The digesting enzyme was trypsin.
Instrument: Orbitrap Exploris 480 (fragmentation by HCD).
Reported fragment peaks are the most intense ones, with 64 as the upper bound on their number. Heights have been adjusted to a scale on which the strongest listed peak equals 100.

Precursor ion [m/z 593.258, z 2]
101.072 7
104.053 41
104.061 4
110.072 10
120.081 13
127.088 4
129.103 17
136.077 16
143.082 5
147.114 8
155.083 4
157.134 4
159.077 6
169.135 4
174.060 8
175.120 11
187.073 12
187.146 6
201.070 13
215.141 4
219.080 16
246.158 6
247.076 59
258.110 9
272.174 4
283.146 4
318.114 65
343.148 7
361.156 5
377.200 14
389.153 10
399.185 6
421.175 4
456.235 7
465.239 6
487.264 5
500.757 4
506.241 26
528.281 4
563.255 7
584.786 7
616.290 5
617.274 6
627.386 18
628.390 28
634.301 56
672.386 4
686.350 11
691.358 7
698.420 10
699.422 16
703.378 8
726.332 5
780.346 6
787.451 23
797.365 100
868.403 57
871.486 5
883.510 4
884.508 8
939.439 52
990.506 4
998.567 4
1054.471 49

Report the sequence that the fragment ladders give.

The uncharged mass of the precursor at m/z 593.258 (2+) is 1184.501 Da.

Stepping through the y ions from the C-terminus, beginning from water plus a proton (19.018):
y2 246.158: +227.140 = a gap that may be A + R, or L/I + N, or Q + V (this step gives no order)
y3 377.200: +131.042 = M
y4 506.241: +129.041 = E
y5 634.301: +128.060 = Q
y6 797.365: +163.064 = Y
y7 868.403: +71.038 = A
y8 939.439: +71.036 = A
y9 1054.471: +115.032 = D
The last y ion falls 131.04 short of MH+, which corresponds to M

b ions in order from the N-terminus, measured from a proton (1.007):
b2 247.076: +246.069 = a gap that may be D + M (this step gives no order)
b3 318.114: +71.038 = A
b4 389.153: +71.039 = A

From these steps alone: MDAAYQEM[gap 227.140].

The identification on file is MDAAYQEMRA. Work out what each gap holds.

Gap 227.140 -> RA (227.138)
Whole peptide: calculated 1184.495 Da, measured 1184.501.

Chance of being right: 0.99
Annotation:
ion	m/z
Q immonium	101.072
M immonium	104.053
Y immonium	136.077
int AA	143.082
int DA-28	159.077
int DA	187.073
a2	219.080
y2	246.158
b2	247.076
int QE	258.110
b3	318.114
a4	361.156
y3	377.200
b4	389.153
y6(2+)	399.185
int YQE	421.175
y4	506.241
y5-18	616.290
y5-17	617.274
y5	634.301
y6-17	780.346
y6	797.365
y7	868.403
y8	939.439
y9	1054.471